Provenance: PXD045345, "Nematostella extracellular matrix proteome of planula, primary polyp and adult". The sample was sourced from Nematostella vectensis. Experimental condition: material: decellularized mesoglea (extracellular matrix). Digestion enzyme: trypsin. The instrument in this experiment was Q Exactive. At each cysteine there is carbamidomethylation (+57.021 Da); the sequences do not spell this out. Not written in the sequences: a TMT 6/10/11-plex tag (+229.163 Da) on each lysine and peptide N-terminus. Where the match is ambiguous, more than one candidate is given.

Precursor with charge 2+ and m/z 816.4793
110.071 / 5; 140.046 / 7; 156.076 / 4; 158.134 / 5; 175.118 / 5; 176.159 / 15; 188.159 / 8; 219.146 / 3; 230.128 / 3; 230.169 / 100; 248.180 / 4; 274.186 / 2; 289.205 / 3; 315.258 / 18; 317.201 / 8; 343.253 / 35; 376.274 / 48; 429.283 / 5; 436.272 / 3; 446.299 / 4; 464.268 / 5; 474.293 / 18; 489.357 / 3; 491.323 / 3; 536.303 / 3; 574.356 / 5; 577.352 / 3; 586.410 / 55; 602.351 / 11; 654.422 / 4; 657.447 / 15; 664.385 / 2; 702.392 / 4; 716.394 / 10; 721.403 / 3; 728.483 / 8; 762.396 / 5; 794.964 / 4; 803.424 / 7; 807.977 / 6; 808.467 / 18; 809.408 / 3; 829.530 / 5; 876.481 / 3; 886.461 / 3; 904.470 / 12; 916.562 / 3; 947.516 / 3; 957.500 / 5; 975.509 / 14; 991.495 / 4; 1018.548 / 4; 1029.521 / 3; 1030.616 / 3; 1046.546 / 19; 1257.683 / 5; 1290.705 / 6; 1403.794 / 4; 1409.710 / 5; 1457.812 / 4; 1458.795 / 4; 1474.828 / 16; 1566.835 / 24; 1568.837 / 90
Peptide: LMQNSTAAPIK
Reliability: 99%
Calculated monoisotopic mass: 1630.9482 Da
Precursor error: -2.5 ppm
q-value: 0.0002
Source protein: Phospholipid-transporting ATPase (NEMVEDRAFT_v1g10129, A7SJW8)
Residues: 244-254
Protein's organism: Nematostella vectensis
Neutral mass: 1630.944 Da
Assigned peaks: 230.169: tag ion | 315.258: a1+ | 343.253: b1+ | 376.274: y1+ | 446.299: a2+ | 474.293: b2+ | 489.357: y2+ | 574.356: a3+ | 586.410: y3+ | 602.351: b3+ | 657.447: y4+ | 716.394: b4+ | 728.483: y5+ | 803.424: b5+ | 829.530: y6+ | 876.481: a6+ | 886.461: b6-H2O+ | 904.470: b6+ | 916.562: y7+ | 947.516: a7+ | 957.500: b7-H2O+ | 975.509: b7+ | 1018.548: a8+ | 1029.521: b8-NH3+ | 1046.546: b8+